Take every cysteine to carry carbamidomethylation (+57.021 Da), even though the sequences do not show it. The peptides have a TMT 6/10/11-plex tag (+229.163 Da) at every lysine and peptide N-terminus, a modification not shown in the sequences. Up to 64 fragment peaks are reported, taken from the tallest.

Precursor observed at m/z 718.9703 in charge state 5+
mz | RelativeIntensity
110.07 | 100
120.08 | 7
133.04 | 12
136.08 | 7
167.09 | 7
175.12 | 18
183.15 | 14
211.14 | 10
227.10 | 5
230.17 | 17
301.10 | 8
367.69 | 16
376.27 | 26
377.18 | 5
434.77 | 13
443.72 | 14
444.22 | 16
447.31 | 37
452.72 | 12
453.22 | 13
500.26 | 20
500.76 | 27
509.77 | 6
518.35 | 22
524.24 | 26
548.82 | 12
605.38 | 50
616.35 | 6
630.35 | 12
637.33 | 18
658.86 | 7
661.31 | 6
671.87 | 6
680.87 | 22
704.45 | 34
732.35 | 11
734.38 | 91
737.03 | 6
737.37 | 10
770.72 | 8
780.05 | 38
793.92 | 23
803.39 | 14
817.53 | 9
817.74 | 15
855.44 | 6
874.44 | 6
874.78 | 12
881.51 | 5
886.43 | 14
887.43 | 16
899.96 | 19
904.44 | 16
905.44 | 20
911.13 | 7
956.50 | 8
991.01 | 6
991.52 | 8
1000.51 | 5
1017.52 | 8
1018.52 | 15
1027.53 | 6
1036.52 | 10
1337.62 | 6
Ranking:
  HGSKPMYTPEPDICHELLGHVPLFSDR - high
Modified residues: only the fixed ones
Calculated monoisotopic mass: 3589.8216 Da
Precursor error: -1.8 ppm
Matched intensity: 54%
Cleavages seen: 18 of 26
Protein: Phenylalanine-4-hydroxylase (Pah, P16331)
Position in protein: 271-297
Species: Mus musculus
Order not shown by the fragments: H1-K4, P5-M6, P9-E10, P11-D12, H20-V21, S25-D26
Marked peaks:
mz,ion
175.12,y1 +R
377.18,y3 +SD
524.24,y4 +F
637.33,y5 +L
734.38,y6 +P
367.69,y6++
1027.53,y9 +GHV
434.77,b4++
548.82,b6++ +PM
630.35,b7++ +Y
680.87,b8++ +T
793.92,b10++ +PE
899.96,b12++ +PD
956.50,b13++ +I
1036.52,b14++ +C
737.03,b15+++ +H
780.05,b16+++ +E
817.74,b17+++ +L
855.44,b18+++ +L
874.44,b19+++ +G
671.87,b8-H2O++
183.15,PL-CO internal
211.14,PL internal
227.10,PE internal
110.07,Imm-H
120.08,Imm-F
133.04,Imm-C(cam)
136.08,Imm-Y
230.17,whole tag
737.37,b15+++ 13C
874.78,b19+++ 13C
Probable co-eluting peptide: ADMGGAATICSAIVSAAK (3+), giving y1 376.27, y2 447.31, y3 518.35, y4 605.38, b5 661.31, y5 704.45, b6 732.35, b7 803.39, y6 817.53, b8 904.44, b9 1017.52

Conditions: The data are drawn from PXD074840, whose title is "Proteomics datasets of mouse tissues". Sampled organism(s): Mus musculus. Experimental condition: strain: C57BL/6N; sex: male and female mixed in TMT set. Digestion of the proteins employed trypsin. Data were collected with HCD fragmentation on Orbitrap Exploris 240.